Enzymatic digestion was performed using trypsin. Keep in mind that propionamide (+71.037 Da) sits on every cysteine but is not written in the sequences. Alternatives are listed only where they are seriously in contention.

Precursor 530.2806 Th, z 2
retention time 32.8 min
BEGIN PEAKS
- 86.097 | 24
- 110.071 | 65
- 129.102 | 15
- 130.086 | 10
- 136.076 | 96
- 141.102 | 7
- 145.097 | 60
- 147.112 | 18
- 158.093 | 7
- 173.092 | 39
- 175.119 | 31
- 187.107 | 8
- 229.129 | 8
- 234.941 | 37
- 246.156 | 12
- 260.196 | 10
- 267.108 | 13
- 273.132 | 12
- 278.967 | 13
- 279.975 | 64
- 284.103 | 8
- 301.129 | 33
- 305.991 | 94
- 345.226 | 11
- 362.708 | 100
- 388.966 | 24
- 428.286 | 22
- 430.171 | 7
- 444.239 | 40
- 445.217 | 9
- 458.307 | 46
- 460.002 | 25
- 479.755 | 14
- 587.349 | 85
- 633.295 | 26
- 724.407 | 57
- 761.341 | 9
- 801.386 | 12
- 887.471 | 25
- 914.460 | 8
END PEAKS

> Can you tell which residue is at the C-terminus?
R (arginine).

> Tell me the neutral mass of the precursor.
Neutral mass = 2 × (m/z − 1.00728) = 1058.547 Da.

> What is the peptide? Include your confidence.
TAYHELVAR 0.99

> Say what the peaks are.
y6^2 = 362.71; imm Y = 136.08; y5 = 587.35; imm H = 110.07; a2 = 145.10; y6 = 724.41; y4 = 458.31; y7^2 = 444.24; b2 = 173.09; int(YH) = 301.13; y1 = 175.12; y7 = 887.47; imm L/I = 86.10; y8^2 = 479.76; int(HE) = 267.11; int(YH-CO) = 273.13; y2 = 246.16; y3 = 345.23; y2-NH3 = 229.13; y1-NH3 = 158.09; int(YHE) = 430.17

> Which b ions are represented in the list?
b2.

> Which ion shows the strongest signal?
That's y6^2 at m/z 362.708, in other words the last 6 residues (HELVAR), charge 2+.

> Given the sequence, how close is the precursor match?
m/z calculated: 530.2827. Resulting error: -4.0 ppm.

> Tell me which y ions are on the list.
y1, y2, y3, y4, y5, y6, y7 and y8.